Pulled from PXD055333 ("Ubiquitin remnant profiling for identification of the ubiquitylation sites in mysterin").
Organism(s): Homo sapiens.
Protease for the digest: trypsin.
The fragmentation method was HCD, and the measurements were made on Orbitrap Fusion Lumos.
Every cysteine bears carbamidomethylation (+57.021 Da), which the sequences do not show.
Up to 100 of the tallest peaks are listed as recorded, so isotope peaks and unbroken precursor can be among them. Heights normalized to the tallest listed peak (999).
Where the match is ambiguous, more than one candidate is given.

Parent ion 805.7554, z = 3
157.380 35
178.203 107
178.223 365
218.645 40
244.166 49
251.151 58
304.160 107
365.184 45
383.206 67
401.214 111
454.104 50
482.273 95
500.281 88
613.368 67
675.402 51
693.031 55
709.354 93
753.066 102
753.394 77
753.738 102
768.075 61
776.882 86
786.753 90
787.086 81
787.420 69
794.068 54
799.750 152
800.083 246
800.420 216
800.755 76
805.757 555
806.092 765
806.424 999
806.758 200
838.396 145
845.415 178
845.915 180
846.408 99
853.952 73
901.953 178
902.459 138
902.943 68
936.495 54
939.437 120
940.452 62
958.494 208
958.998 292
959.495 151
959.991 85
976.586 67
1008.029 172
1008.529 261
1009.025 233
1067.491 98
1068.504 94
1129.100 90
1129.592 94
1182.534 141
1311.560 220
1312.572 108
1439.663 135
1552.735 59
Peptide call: GTK(gg)VILHLKEDQTEYLEER (confident, 99%)
Chemical formula: C105H171N29O36; Theoretical neutral mass: 2414.2442 Da; Precursor mass error: +0.1 ppm; Share of listed intensity explained: 86%; Backbone bonds with an ion: 15 of 18; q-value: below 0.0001; Order not shown by the fragments: Y15-E17, E18-R19
Labelled peaks: 806.424 [parent³⁺ M+2]; 806.092 [parent³⁺ M+1]; 805.757 [parent³⁺]; 958.998 [y15²⁺ M+1]; 1008.529 [y16²⁺ M+1]; 800.083 [parent-NH3³⁺]; 1009.025 [y16²⁺ M+2]; 1311.560 [y10]; 800.420 [parent-NH3³⁺ M+1]; 958.494 [y15²⁺]; 806.758 [parent³⁺ M+3]; 845.915 [y13²⁺ M+1]; 901.953 [y14²⁺]; 845.415 [y13²⁺]; 1008.029 [y16²⁺]; 799.750 [parent-H2O³⁺]; 959.495 [y15²⁺ M+2]; 838.396 [y6]; 1182.534 [y9]; 902.459 [y14²⁺ M+1]; 1439.663 [y11]; 939.437 [y7]; 401.214 [b3]; 1312.572 [y10 M+1]; 304.160 [y2]; 753.066 [y17³⁺]; 1067.491 [y8]; 482.273 [b4-H2O]; 1068.504 [y8 M+1]; 1129.592 [y17²⁺ M+1]; 709.354 [y5]; 786.753 [y18³⁺]; 1129.100 [y17²⁺]; 500.281 [b4]; 776.882 [y12²⁺]; 959.991 [y15²⁺ M+3]; 787.086 [y18³⁺ M+1]; 753.394 [y17³⁺ M+1]; 800.755 [parent-NH3³⁺ M+2]; 853.952 [b14²⁺]; 787.420 [y18³⁺ M+2]; 383.206 [b3-H2O]; 613.368 [b5]; 976.586 [b8]; 1552.735 [y12]; 251.151 [internal LH]